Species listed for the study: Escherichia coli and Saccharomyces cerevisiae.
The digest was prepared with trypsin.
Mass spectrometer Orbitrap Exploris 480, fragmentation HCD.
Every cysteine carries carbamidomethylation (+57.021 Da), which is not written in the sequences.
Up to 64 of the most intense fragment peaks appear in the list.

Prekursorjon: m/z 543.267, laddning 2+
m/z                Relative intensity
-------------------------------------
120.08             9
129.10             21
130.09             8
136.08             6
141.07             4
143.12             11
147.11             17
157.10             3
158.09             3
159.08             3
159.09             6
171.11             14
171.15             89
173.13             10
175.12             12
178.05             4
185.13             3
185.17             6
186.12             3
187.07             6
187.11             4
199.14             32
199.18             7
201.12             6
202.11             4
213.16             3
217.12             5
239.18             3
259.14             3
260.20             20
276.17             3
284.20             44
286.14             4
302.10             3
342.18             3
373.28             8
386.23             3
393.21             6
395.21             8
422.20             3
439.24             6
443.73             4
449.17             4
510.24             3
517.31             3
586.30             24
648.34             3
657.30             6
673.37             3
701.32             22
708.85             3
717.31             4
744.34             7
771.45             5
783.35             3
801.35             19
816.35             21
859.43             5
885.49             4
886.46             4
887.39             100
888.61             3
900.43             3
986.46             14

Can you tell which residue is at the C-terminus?
R, that is, arginine.

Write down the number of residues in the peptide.
9 residues.

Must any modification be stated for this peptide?
None to report.

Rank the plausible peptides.
VVADDFYTR (99%)

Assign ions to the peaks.
887.39: y7; 171.15: a2; 199.14: b2; 586.30: y4; 701.32: y5; 816.35: y6; 986.46: y8; 171.11: internal VA; 175.12: y1; 143.12: internal VA-CO; 120.08: imm. F; 187.07: internal AD; 136.08: imm. Y; 286.14: internal VAD; 449.17: internal ADDF; 159.08: internal AD-CO; 422.20: y3-NH3; 276.17: y2; 158.09: y1-NH3; 259.14: y2-NH3; 302.10: internal ADD

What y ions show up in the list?
y1, y2, y4, y5, y6, y7 and y8.

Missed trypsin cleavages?
No.

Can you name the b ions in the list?
b2.

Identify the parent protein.
Replicative DNA helicase DnaB (dnaB, Q8X5V3, Escherichia coli), residues 55 to 63.